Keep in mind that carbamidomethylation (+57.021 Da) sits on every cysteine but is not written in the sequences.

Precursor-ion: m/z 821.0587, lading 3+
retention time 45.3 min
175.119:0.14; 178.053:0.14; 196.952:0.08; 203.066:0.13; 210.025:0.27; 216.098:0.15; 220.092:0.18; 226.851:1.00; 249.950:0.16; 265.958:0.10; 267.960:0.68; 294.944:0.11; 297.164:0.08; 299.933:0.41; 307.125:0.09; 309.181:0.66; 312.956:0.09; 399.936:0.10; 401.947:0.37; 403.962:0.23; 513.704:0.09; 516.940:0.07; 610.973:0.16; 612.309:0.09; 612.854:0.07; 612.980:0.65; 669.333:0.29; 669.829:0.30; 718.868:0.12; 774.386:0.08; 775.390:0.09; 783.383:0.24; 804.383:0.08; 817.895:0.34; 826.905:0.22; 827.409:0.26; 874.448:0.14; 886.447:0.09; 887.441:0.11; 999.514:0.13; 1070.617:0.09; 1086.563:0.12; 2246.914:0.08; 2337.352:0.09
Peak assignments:
m/z 203.066: y2-NH3
m/z 220.092: y2
m/z 307.125: y3
m/z 612.309: b11++
m/z 669.333: b12++
m/z 669.829: b12++ M+1
m/z 718.868: b13++
m/z 774.386: b14-H2O++
m/z 783.383: b14++
m/z 817.895: b15-H2O++
m/z 826.905: b15++
m/z 827.409: b15++ M+1
m/z 874.448: b16-H2O++
m/z 886.447: b8
m/z 999.514: b9
m/z 1086.563: b10
Call: SVRNSVNELSHNVESISQSSSSN, strong
Mods: none
Molecular formula: C97H161N33O42
Cleavages seen: 10 of 22
Neutral mass: 2460.154 Da
Specificity: one end was not made by the enzyme

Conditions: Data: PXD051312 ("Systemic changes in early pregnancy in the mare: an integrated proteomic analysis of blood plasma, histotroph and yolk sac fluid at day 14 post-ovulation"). The sample derives from Equus caballus. Sample details: health: non-pregnant; time: day 14 post-ovulation. The peptides result from digestion with trypsin. The fragments were produced by HCD.